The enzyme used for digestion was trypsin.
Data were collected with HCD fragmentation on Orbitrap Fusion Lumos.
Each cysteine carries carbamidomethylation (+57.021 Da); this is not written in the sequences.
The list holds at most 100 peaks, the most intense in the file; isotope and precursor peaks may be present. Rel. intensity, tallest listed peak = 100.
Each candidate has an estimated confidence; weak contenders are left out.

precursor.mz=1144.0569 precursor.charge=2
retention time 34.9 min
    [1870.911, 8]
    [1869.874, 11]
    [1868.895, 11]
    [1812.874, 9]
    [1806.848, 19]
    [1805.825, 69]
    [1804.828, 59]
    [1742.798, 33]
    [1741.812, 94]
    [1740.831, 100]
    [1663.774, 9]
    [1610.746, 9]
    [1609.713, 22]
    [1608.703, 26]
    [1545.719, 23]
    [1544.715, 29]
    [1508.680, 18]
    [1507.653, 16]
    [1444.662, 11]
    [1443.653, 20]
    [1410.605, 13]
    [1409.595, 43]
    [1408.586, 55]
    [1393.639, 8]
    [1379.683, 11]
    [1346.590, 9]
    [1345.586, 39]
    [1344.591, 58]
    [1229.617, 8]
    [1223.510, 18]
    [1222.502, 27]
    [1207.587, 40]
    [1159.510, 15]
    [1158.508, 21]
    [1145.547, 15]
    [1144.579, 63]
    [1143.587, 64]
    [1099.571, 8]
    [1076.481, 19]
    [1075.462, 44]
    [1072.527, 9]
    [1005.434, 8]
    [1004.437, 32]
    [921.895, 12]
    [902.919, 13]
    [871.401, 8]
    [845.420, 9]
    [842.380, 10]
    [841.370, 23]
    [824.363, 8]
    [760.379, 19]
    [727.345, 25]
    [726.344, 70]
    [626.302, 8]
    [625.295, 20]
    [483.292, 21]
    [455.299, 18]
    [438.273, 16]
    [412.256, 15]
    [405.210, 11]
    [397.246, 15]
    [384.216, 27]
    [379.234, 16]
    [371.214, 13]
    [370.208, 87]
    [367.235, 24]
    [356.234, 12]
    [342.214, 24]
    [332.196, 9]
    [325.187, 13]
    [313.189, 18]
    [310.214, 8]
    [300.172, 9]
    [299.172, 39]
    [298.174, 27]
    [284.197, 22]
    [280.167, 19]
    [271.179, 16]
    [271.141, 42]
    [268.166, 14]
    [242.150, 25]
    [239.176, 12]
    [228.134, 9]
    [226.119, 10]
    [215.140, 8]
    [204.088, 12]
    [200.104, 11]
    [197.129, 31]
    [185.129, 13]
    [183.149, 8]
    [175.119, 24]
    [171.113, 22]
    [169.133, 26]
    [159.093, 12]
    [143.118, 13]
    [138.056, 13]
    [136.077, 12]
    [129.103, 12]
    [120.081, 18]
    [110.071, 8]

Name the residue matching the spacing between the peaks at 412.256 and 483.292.
A gap of 71.036 fits alanine (A), residue mass 71.037.

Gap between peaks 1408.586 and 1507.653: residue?
The spacing comes out at 99.067. That corresponds to valine (V), residue mass 99.068.

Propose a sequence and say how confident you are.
{"VAIAGAPVTVWM(ox)AYDTGYTER": "99%"}

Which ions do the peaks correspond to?
m/z 175.119: y1
m/z 405.210: y3
m/z 625.295: y5
m/z 726.344: y6
m/z 841.370: y7
m/z 1004.437: y8
m/z 1075.462: y9
m/z 1222.502: y10
m/z 1408.586: y11
m/z 1507.653: y12
m/z 1608.703: y13
m/z 1804.828: y15
m/z 902.919: y15(2+)
m/z 171.113: b2
m/z 284.197: b3
m/z 412.256: b5
m/z 483.292: b6
m/z 1158.508: y10-CH4SO
m/z 1344.591: y11-CH4SO
m/z 1443.653: y12-CH4SO
m/z 1740.831: y15-CH4SO
m/z 1868.895: y17-CH4SO
m/z 143.118: a2
m/z 455.299: a6
m/z 200.104: AGA internal
m/z 226.119: GAP internal
m/z 242.150: IAG internal
m/z 268.166: APV internal
m/z 280.167: PVT-H2O internal
m/z 298.174: PVT internal
m/z 313.189: AIAG internal
m/z 325.187: GAPV internal
m/z 397.246: PVTV internal
m/z 136.077: imm(Y)
m/z 159.093: imm(W)
m/z 626.302: y5 iso1
m/z 727.345: y6 iso1
m/z 842.380: y7 iso1
m/z 1005.434: y8 iso1
m/z 1159.510: y10-CH4SO iso1
m/z 1223.510: y10 iso1
m/z 1345.586: y11-CH4SO iso1
m/z 1346.590: y11-CH4SO iso2
m/z 1409.595: y11 iso1
m/z 1410.605: y11 iso2
m/z 1444.662: y12-CH4SO iso1
m/z 1609.713: y13 iso1
m/z 1805.825: y15 iso1

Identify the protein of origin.
Dipeptidyl peptidase 9 (DPP9, Q86TI2), residues 749 to 769.